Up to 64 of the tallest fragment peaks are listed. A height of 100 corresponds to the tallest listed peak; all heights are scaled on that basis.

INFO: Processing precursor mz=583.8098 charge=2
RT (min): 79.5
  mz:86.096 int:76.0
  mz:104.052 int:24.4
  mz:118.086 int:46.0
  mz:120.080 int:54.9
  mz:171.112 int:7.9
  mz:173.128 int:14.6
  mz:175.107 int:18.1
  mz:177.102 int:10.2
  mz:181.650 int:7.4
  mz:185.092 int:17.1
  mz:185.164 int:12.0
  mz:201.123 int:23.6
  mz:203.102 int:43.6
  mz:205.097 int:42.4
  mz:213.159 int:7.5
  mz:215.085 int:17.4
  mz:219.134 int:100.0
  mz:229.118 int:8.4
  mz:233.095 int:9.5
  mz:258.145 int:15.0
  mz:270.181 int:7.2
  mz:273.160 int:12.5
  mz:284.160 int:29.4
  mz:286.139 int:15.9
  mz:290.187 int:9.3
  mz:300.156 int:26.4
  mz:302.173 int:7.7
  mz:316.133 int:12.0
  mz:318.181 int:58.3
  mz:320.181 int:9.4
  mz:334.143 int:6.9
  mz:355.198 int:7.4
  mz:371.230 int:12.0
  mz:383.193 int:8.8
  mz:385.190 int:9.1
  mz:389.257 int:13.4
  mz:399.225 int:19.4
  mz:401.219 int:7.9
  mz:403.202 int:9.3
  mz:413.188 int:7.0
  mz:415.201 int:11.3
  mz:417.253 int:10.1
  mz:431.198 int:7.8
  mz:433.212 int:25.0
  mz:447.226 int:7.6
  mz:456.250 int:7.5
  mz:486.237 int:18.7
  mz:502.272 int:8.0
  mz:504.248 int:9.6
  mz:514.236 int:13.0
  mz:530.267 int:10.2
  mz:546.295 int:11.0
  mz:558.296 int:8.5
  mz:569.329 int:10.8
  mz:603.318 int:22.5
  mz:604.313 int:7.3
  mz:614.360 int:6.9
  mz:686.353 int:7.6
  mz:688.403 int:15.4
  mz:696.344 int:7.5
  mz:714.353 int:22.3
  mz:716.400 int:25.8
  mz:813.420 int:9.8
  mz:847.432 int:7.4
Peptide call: FGIVEGLMTTV
P(correct): 0.99
Other candidates: none close
Chemical formula: C53H87N11O16S; Calculated monoisotopic mass: 1165.6053 Da; Mass error: -0.2 ppm; Intensity explained: 75%; Bonds covered: 9 of 10; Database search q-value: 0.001; Observed mass: 1165.605 Da; Peptide ends: one end was not made by the enzyme
Labelled peaks: immonium L/I = 86.096 | immonium M = 104.052 | y1 = 118.086 | immonium F = 120.080 | int. GI = 171.112 | int. TT-CO = 175.107 | a2 = 177.102 | int. TT-H2O = 185.092 | int. IV-CO = 185.164 | y2-H2O = 201.123 | int. TT = 203.102 | b2 = 205.097 | int. IV = 213.159 | int. MT-H2O = 215.085 | y2 = 219.134 | int. VE = 229.118 | int. MT = 233.095 | int. GIV = 270.181 | int. VEG = 286.139 | a3 = 290.187 | int. EGL = 300.156 | y3-H2O = 302.173 | int. MTT-H2O = 316.133 | b3 = 318.181 | y3 = 320.181 | int. MTT = 334.143 | a4 = 389.257 | int. GIVE = 399.225 | int. GLMT = 403.202 | b4 = 417.253 | int. EGLM = 431.198 | y4-H2O = 433.212 | int. LMTT = 447.226 | b5 = 546.295 | b6 = 603.318 | a7 = 688.403 | b7 = 716.400 | b8 = 847.432

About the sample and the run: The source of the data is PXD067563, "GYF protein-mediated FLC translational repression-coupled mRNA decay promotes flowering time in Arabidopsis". Organism(s): Arabidopsis thaliana. Sample conditions: material: seedlings; time: 1 week old; genotype: gyf-1 complemented with pGYF1-GYF1-GFP; treatment: GFP-Trap pull-down; extract: GFP-Trap immunoprecipitate, on-bead digest. The digesting enzyme was trypsin. Tandem mass spectra were obtained on Orbitrap Eclipse by means of HCD fragmentation.